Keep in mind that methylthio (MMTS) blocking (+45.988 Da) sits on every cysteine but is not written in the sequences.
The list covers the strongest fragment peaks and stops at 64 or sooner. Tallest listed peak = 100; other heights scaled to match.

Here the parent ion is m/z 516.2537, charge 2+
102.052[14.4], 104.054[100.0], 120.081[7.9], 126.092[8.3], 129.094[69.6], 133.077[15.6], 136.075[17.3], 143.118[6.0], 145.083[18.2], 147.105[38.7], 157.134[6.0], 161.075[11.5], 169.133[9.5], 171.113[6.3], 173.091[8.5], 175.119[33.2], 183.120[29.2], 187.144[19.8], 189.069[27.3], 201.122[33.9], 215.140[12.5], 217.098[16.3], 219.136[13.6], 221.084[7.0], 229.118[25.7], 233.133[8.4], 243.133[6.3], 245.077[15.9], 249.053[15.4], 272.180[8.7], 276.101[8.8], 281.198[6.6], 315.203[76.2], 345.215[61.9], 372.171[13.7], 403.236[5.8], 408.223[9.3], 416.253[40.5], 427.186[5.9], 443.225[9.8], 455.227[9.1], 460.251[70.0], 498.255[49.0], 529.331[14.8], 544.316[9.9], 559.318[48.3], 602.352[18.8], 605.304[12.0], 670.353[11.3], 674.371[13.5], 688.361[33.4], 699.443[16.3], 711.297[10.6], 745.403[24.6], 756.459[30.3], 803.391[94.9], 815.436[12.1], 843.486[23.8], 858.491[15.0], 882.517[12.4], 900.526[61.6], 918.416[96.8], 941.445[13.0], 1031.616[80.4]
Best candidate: LDDEVN[Deamidated]GLR (prob. 0.85); else something unlisted (prob. 0.15)
Calculated monoisotopic mass: 1030.4931 Da; Precursor mass error: -0.2 ppm; Explained intensity: 28%; Bonds covered: 6 of 8; Observed mass: 1030.493 Da
Fragment matches: 918.416 = y8, 803.391 = y7, 460.251 = y4, 559.318 = y5, 201.122 = a2, 688.361 = y6, 175.119 = y1, 229.118 = b2, 670.353 = y6-H2O, 443.225 = y4-NH3

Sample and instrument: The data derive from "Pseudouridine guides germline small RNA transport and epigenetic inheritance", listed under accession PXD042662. Biological source: Arabidopsis thaliana. The study asks whether pseudouridine marks inherited germline small RNAs in Arabidopsis and mouse. This proteomics part immunoprecipitates GFP-tagged NHP2, a cofactor of the pseudouridine synthase DKC1, from Arabidopsis plants and compares it with control immunoprecipitations from wild-type Col-0 plants to find interacting proteins such as Argonautes. Recorded for this sample: extract: anti-GFP immunoprecipitation. Protein cleavage by trypsin. Instrument used: Orbitrap Exploris 480.